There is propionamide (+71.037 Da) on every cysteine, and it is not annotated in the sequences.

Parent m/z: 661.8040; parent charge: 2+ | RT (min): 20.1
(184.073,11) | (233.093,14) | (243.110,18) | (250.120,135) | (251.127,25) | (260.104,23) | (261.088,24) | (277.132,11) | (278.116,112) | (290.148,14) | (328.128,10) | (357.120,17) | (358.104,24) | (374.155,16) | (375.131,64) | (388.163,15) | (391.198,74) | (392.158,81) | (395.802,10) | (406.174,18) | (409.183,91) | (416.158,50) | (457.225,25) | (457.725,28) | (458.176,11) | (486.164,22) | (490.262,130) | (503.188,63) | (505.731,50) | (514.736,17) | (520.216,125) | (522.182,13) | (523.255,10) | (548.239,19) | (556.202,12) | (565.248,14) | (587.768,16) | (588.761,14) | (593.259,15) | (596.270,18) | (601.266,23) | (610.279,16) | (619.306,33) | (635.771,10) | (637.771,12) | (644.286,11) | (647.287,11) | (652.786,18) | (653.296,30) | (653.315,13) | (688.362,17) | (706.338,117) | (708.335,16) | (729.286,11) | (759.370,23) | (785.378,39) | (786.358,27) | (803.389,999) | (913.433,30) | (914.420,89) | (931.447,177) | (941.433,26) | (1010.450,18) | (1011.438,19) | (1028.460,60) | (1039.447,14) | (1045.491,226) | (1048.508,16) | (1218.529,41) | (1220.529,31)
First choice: NYNQPSEVTDR
Confidence in the match: 99%
Could also be: -
Modifications: none | Elemental formula: C54H83N17O22 | Precursor error: +2.7 ppm | Species: Homo sapiens | Measured neutral mass: 1321.593 Da | Stretches of unproven order: N1-Y2, D10-R11
Labelled peaks: 290.148: y2; 391.198: y3; 490.262: y4; 619.306: y5; 706.338: y6; 803.389: y7; 931.447: y8; 1045.491: y9; 523.255: y9^2; 278.116: b2; 392.158: b3; 520.216: b4; 785.378: y7-H2O; 786.358: y7-NH3; 913.433: y8-H2O; 914.420: y8-NH3; 457.225: y8-H2O^2; 1028.460: y9-NH3; 514.736: y9-NH3^2; 596.270: y10-NH3^2; 260.104: b2-H2O; 261.088: b2-NH3; 375.131: b3-NH3; 503.188: b4-NH3; 250.120: a2; 653.296: p-NH3^2; 243.110: int NQ; 406.174: int YNQ; 457.725: y8-H2O^2 M+1

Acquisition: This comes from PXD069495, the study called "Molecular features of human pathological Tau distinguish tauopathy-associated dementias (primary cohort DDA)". The sample was obtained from Homo sapiens. Conditions of this sample: material: cerebral cortex; clinical group: chronic traumatic encephalopathy; extract: sarkosyl-insoluble fraction. Protein cleavage by trypsin. Spectrometer: timsTOF Pro.